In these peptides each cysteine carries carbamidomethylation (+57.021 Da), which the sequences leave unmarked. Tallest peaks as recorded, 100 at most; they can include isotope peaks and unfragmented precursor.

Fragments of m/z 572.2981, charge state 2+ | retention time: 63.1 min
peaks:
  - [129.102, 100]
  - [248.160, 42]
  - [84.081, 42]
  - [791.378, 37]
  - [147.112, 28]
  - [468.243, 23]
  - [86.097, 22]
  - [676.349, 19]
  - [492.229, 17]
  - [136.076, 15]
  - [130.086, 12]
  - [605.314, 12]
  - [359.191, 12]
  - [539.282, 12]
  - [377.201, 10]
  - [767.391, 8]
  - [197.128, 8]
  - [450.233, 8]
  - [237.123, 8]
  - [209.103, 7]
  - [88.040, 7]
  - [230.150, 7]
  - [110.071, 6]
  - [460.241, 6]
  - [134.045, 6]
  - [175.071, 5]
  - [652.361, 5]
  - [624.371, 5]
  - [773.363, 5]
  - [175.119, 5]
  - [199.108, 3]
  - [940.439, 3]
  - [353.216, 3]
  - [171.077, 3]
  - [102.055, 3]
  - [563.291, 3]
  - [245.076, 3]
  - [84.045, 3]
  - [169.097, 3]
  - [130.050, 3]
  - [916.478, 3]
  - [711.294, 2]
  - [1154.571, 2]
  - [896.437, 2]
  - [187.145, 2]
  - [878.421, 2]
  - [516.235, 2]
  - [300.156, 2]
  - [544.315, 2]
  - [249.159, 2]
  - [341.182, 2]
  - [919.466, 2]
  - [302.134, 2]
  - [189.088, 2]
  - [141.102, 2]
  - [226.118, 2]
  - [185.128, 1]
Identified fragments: y1-H2O 129.102, y2 248.160, Imm-K-NH3 84.081, y7 791.378, y1 147.112, b4 468.243, Imm-L/I 86.097, y6 676.349, y4 492.229, y1-NH3 130.086, y5 605.314, y3-H2O 359.191, b5 539.282, y3 377.201, b7 767.391, a2 197.128, b4-H2O 450.233, Imm-D 88.040, y2-H2O 230.150, y8^2 460.241, b6 652.361, a6 624.371, y7-H2O 773.363, b3 353.216, Imm-E 102.055, precursor-H2O^2 563.291, int. DE 245.076, a1 84.045, b8 896.437, b8-H2O 878.421, int. DAI 300.156, y8 919.466, int. AI 185.128
Candidate: [Gln->pyro-Glu]-QLKDAIDETK (confidence 0.99)
Cleavages seen: 8 of 9 | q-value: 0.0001 | Observed mass: 1142.582 Da

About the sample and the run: The sample was digested using trypsin. The spectra were recorded on Q Exactive Plus.